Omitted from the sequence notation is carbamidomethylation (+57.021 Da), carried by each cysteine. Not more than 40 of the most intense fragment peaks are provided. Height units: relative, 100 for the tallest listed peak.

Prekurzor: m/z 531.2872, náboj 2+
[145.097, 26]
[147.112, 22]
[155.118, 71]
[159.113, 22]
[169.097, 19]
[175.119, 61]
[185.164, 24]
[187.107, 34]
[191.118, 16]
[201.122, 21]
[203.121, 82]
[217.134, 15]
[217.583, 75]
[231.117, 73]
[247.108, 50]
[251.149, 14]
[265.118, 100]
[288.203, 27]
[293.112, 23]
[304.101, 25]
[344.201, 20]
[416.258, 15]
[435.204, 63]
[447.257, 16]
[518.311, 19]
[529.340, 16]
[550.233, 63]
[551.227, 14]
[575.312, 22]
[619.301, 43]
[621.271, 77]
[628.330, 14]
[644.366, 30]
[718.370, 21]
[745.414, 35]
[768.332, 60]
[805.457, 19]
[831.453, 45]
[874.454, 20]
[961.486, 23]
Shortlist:
1. VMLVGDSGVGK 0.99
Calculated mass: 1060.5587 Da | Precursor mass error: +1.1 ppm | Matched intensity: 25% | Bond coverage: 5 of 10 | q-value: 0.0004 | Source protein: Ras-related protein Rab-26 (RAB26, Q29RR0) | Protein's organism: Bos taurus
Peak assignments: y1 (147.112) | y2-NH3 (187.107) | a2 (203.121) | b2 (231.117) | b3 (344.201) | y5 (447.257) | y7 (619.301) | y8 (718.370) | y9 (831.453)

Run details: Sample: Bos taurus. The sample: material: anterior pituitary; time: 21 weeks of age. For digestion, trypsin was used. Tandem mass spectra were obtained on Q Exactive HF by means of HCD fragmentation.